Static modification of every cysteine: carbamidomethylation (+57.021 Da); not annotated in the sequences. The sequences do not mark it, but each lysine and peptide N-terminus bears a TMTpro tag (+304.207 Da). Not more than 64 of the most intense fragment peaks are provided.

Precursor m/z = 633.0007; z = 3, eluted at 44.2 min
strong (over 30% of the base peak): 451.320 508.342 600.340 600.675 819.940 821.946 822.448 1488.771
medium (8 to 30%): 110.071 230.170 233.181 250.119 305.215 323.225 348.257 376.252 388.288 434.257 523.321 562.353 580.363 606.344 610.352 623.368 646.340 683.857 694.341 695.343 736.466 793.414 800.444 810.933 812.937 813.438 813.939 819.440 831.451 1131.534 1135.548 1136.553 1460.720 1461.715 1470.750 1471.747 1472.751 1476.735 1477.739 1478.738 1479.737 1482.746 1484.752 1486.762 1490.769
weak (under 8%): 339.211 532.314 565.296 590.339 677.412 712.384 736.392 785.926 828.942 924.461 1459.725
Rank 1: AFSGS(ph)GNRLDGK (95%)
Modifications: phosphorylation on S5
Elemental formula: C66[13C]14H132N19[15N]4O27P
Calculated mass: 1895.9752 Da
Intensity explained: 34%
Cleavages seen: 7 of 11
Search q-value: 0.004
Protein: Ubiquitin recognition factor in ER-associated degradation protein 1 (UFD1, Q92890)
Species: Homo sapiens
Measured neutral mass: 1895.980 Da
Stretches of unproven order: G4-S5, G6-L9
Annotated peaks:
m/z 600.675: p-H3PO4³⁺ M+1
m/z 600.340: p-H3PO4³⁺
m/z 508.342: y_2
m/z 451.320: y_1
m/z 376.252: b_1
m/z 646.340: b_10-H3PO4²⁺
m/z 623.368: y_3
m/z 305.215: intact tag
m/z 606.344: y_3-NH3
m/z 793.414: b_6-H3PO4
m/z 523.321: b_2
m/z 610.352: b_3
m/z 348.257: a_1
m/z 532.314: y_7²⁺
m/z 712.384: y_11-H3PO4²⁺
m/z 736.392: b_5-H3PO4

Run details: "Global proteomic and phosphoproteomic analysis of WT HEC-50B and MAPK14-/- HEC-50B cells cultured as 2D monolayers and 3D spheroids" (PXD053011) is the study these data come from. The analysed material came from Homo sapiens. The study asks how 3D spheroid culture, which mimics malignant peritoneal effusion, changes the proteome and phosphoproteome of high grade endometrial carcinoma cells, and whether the kinase MAPK14 (p38a) is needed for these changes. Wild type and MAPK14 knockout HEC-50B cells were grown as 2D monolayers or 3D spheroids for 12 days in biological triplicate, then TMTpro 16plex labelled and pooled. These runs are the phosphopeptide-enriched fractions of the pooled plex. Experimental condition: strain: HEC-50B; material: cells; time: 12 days culture; extract: phosphopeptides (Fe-NTA enrichment); mixed conditions: wild type and MAPK14 knockout, 2D monolayer and 3D spheroid; fraction: 3. The proteins were cleaved with trypsin. Acquisition: HCD on Orbitrap Exploris 480.